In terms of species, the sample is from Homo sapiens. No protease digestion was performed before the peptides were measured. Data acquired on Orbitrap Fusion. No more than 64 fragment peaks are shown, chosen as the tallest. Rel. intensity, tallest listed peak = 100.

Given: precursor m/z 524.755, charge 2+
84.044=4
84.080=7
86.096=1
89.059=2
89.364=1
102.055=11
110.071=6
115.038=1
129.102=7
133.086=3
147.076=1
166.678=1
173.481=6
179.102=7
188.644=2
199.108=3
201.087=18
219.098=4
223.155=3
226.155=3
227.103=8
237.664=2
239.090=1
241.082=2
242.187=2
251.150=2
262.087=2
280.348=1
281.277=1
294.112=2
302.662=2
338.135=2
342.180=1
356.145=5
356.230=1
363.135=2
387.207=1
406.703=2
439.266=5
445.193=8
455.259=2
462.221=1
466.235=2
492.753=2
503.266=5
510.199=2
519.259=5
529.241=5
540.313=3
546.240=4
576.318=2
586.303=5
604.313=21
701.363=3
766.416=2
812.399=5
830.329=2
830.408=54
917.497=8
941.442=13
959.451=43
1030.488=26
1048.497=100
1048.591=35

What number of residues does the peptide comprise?
Residues: 9.

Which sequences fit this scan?
KLNM(+15.99)TPEEA
Confidence: high

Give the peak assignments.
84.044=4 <Imm-E-H2O>
84.080=7 <Imm-K-NH3>
86.096=1 <Imm-L/I>
89.059=2 <n/a>
89.364=1 <n/a>
102.055=11 <Imm-E>
110.071=6 <n/a>
115.038=1 <n/a>
129.102=7 <n/a>
133.086=3 <n/a>
147.076=1 <n/a>
166.678=1 <n/a>
173.481=6 <n/a>
179.102=7 <n/a>
188.644=2 <n/a>
199.108=3 <n/a>
201.087=18 <y2-H2O>
219.098=4 <y2>
223.155=3 <n/a>
226.155=3 <n/a>
227.103=8 <n/a>
237.664=2 <n/a>
239.090=1 <n/a>
241.082=2 <n/a>
242.187=2 <b2>
251.150=2 <n/a>
262.087=2 <n/a>
280.348=1 <n/a>
281.277=1 <n/a>
294.112=2 <n/a>
302.662=2 <b5^2>
338.135=2 <internal PEE-H2O>
342.180=1 <b6-H2O^2>
356.145=5 <internal PEE>
356.230=1 <b3>
363.135=2 <internal NM(+15.99)T>
387.207=1 <n/a>
406.703=2 <b7-H2O^2>
439.266=5 <b4-CH4SO>
445.193=8 <y4>
455.259=2 <n/a>
462.221=1 <n/a>
466.235=2 <n/a>
492.753=2 <precursor-CH4SO^2>
503.266=5 <b4>
510.199=2 <n/a>
519.259=5 <n/a>
529.241=5 <n/a>
540.313=3 <b5-CH4SO>
546.240=4 <y5>
576.318=2 <a5>
586.303=5 <b5-H2O>
604.313=21 <b5>
701.363=3 <b6>
766.416=2 <n/a>
812.399=5 <b7-H2O>
830.329=2 <n/a>
830.408=54 <b7>
917.497=8 <n/a>
941.442=13 <b8-H2O>
959.451=43 <b8>
1030.488=26 <n/a>
1048.497=100 <precursor>
1048.591=35 <n/a>

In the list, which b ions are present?
b2, b3, b4, b5, b6, b7 and b8.

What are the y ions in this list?
y2, y4 and y5.

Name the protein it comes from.
Eukaryotic translation initiation factor 3 subunit E (EIF3E, P60228), residues 359 to 367.

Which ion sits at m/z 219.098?
Assignment for m/z 219.098: y2, i.e. the last 2 residues (EA), charge 1+.